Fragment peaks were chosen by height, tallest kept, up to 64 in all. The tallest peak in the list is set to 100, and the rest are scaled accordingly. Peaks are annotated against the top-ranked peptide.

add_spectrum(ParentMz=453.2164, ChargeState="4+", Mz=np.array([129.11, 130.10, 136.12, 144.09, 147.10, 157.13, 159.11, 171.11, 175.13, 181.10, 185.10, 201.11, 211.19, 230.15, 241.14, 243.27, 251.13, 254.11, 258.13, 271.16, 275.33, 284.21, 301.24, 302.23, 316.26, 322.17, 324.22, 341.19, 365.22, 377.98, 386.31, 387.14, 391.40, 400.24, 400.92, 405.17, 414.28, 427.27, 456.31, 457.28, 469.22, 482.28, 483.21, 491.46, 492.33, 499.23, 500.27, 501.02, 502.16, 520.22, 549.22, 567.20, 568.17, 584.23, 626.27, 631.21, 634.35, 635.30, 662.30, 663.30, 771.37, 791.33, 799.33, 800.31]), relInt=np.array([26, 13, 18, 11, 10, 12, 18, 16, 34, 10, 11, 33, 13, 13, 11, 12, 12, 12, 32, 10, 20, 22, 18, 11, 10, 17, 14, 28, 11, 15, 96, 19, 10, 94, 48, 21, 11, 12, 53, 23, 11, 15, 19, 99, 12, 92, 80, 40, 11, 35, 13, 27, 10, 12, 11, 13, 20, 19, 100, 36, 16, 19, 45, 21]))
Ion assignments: 175.13 = y_1, 322.17 = y_2, 469.22 = y_3, 584.23 = y_4, 271.16 = b_2, 499.23 = b_4, 662.30 = b_5, 799.33 = b_6, 400.24 = b_6^2, 157.13 = y_1-H2O, 567.20 = y_4-NH3, 254.11 = b_2-NH3, 136.12 = Imm-Y, 568.17 = y_4-NH3 M+1, 663.30 = b_5 M+1, 800.31 = b_6 M+1
Possible peptides:
* NRLDYHISVQDM(ox)M(ox)R [99%]
PTMs: oxidation on M12 and oxidation on M13 | Chemical formula: C74H120N24O25S2 | Calculated mass: 1808.8298 Da | Precursor mass error: +3.7 ppm | Share of listed intensity explained: 33%

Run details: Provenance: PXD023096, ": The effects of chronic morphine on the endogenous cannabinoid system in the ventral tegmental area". The origin of the sample is Rattus norvegicus. Sample conditions: strain: Sprague Dawley; material: ventral tegmental area tissue; extract: RIPA lysate, SDS-PAGE in-gel trypsin digest. These spectra were measured on Orbitrap Fusion Lumos. The fragment scans are low resolution (about ±0.5 m/z).